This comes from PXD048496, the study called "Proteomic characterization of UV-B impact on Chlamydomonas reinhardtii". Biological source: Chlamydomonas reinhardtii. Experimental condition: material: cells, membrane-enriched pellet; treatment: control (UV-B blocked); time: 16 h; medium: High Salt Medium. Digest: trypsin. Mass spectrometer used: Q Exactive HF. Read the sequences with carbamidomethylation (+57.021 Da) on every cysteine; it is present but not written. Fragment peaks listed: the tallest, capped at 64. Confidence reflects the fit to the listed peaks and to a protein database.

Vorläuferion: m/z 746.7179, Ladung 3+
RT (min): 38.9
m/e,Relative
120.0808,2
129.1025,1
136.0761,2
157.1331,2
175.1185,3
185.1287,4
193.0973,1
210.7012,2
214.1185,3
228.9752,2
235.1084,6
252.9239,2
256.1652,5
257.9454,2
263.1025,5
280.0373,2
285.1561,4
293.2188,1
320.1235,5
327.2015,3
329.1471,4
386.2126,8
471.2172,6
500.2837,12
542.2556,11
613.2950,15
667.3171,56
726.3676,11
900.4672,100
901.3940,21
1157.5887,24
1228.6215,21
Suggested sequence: LAAAAAADAAAAAAAADPEAADKAAK
Probability correct: 0.90
Molecular formula: C94H156N28O35; Calculated monoisotopic mass: 2237.1288 Da; Matched intensity: 53%; Bonds covered: 7 of 25; From protein: Protein kinase domain-containing protein (CHLRE_17g717100v5, A0A2K3CQ32); Location: 475-500; Organism: Chlamydomonas reinhardtii; Measured neutral mass: 2237.132 Da; Stretches of unproven order: L1-A2, A5-A9, A15-D17, P18-K26
Ion assignments:
- 129.1025: y1-H2O
- 157.1331: a2
- 185.1287: b2
- 214.1185: int(AAA)
- 256.1652: b3
- 285.1561: int(AAAA)
- 327.2015: b4
- 329.1471: int(AAAD)
- 726.3676: b9
- 900.4672: y9
- 1157.5887: y12
- 1228.6215: y13